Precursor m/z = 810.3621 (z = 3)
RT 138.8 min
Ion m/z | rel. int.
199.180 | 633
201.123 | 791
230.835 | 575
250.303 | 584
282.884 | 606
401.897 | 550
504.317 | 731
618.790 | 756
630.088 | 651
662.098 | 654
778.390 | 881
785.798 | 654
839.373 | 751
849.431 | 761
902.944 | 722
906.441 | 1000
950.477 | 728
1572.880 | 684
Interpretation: TGNESDDTLAMAC[+57.0215]LTANC[+57.0215]LLMK (toss-up)
Precursor neutral mass: 2428.064 Da
Ion assignments: 504.317 is y(4)+ | 778.390 is y(6)+ | 849.431 is y(7)+ | 950.477 is y(8)+

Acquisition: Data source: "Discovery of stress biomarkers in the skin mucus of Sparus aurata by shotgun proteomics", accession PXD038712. Origin (species): Sparus aurata. Experimental condition: material: skin mucus; treatment: hypoxia. Protease for the digest: trypsin. Instrument for these spectra: Q Exactive.